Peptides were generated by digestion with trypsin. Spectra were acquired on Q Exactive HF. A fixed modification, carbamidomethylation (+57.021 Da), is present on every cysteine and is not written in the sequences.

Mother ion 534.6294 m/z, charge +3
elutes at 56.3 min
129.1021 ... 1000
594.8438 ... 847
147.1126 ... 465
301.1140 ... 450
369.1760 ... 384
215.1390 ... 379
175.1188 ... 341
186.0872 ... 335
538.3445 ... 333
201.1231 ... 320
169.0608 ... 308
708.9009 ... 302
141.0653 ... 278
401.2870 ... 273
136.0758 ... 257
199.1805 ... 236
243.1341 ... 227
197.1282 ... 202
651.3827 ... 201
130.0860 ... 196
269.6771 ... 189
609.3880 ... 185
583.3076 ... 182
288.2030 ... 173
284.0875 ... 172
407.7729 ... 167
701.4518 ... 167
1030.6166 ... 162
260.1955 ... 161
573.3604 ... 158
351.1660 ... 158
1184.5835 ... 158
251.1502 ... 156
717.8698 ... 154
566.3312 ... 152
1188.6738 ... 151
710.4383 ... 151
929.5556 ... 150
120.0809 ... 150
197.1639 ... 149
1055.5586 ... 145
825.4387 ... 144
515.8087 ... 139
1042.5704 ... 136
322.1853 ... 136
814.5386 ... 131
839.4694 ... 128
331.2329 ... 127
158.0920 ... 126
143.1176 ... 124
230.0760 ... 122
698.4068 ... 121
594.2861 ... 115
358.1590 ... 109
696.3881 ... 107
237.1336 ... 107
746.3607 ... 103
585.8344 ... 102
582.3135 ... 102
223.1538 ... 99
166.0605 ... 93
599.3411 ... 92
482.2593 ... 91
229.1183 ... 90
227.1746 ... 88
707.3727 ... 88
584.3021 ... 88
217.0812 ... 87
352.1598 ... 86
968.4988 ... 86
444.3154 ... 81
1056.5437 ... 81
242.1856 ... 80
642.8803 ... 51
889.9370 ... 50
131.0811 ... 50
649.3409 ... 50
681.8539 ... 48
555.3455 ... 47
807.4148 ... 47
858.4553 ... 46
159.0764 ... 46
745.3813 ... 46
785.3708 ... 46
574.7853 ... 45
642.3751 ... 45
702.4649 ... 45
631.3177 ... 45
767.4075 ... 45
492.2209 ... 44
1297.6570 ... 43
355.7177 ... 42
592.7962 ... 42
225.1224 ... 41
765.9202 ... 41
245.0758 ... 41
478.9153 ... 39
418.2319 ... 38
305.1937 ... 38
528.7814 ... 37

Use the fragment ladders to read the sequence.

The uncharged mass of the precursor at m/z 534.6294 (3+) is 1600.866 Da.

y ladder, starting at 19.018 for water plus a proton, read from the C-terminus:
y1 147.1126: +128.0948 = K
y2 260.1955: +113.0829 = L/I
y3 331.2329: +71.0374 = A
y4 444.3154: +113.0825 = L/I
y5 573.3604: +129.0450 = E
y6 701.4518: +128.0914 = K
y7 814.5386: +113.0868 = L/I
y8 929.5556: +115.0170 = D
y9 1030.6166: +101.0610 = T
y11 1188.6738: +158.0572 = a gap, perhaps A + S, or G + T
From the last y ion to the whole peptide (MH+): 413.20 = unidentified residues

Take a proton (1.007) as the start and read the b series from the N-terminus:
b2 186.0872: +185.0799 = a gap, perhaps A + N, or G + Q
b3 301.1140: +115.0268 = D

Across the two ladders, b 301.1140 to the complement of y 1188.6738: 113.09 = L/I

Reading, N- to C-terminus: [gap 185.0799]DL[gap 158.0572]TDLKELALK (unresolved stretches are given as masses). L stands for leucine or isoleucine, which have the same mass.

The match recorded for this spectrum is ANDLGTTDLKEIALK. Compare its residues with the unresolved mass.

185.0799 Da is AN, whose residues add up to 185.080.
158.0572 Da is GT, whose residues add up to 158.069.
Whole peptide: calculated 1600.867 Da, measured 1600.866.

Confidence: 0.99
Annotation: [(147.1126, "y1"), (260.1955, "y2"), (331.2329, "y3"), (444.3154, "y4"), (573.3604, "y5"), (701.4518, "y6"), (814.5386, "y7"), (407.7729, "y7++"), (929.5556, "y8"), (1030.6166, "y9"), (515.8087, "y9++"), (566.3312, "y10++"), (1188.6738, "y11"), (594.8438, "y11++"), (651.3827, "y12++"), (708.9009, "y13++"), (765.9202, "y14++"), (186.0872, "b2"), (301.1140, "b3"), (129.1021, "y1-H2O"), (130.0860, "y1-NH3"), (242.1856, "y2-H2O"), (555.3455, "y5-H2O"), (585.8344, "y11-H2O++"), (642.3751, "y12-H2O++"), (642.8803, "y12-NH3++"), (169.0608, "b2-NH3"), (284.0875, "b3-NH3"), (158.0920, "a2")]